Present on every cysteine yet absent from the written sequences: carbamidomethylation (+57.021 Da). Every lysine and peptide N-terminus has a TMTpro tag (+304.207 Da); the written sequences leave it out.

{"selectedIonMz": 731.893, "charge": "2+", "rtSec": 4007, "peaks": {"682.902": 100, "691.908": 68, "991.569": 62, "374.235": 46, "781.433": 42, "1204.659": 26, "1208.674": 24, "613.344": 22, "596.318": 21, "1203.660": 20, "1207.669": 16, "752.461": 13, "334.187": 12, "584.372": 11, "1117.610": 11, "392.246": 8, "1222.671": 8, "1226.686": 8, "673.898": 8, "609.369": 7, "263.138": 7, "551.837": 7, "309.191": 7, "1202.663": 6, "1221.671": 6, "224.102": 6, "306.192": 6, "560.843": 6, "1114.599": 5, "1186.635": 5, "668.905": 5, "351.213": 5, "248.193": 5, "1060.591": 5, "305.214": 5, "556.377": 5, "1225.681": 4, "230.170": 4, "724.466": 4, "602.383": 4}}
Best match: S[Phospho]PLPAPPRPF
Match confidence: highly likely
Alternative assignments: n/a
Calculated monoisotopic mass: 1461.7706 Da
Share of listed intensity explained: 48%
Protein match: Isoform 2 of Synaptopodin (SYNPO, Q8N3V7-2)
Protein positions: 840-849
Neutral mass: 1461.771 Da
Stretches of unproven order: P2-L3, P4-A5, P6-R8, P9-F10
Peak identities: y2 (263.138) | y5 (613.344) | y7 (781.433) | y9 (991.569) | y5-NH3 (596.318) | y6-NH3(2+) (334.187) | b3-H3PO4 (584.372) | b5-H3PO4 (752.461) | b8-H3PO4(2+) (551.837) | prec-H3PO4(2+) (682.902) | int(PPR) (351.213) | cleaved tag (305.214)

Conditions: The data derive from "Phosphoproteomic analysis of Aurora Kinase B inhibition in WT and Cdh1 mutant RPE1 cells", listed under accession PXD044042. The sample was sourced from Homo sapiens. Conditions of this sample: strain: RPE1; material: cells; tmt mix: wild type and Cdh1 mutant, barasertib and untreated. Digested with trypsin. Precursors were fragmented using HCD; instrument: Orbitrap Eclipse.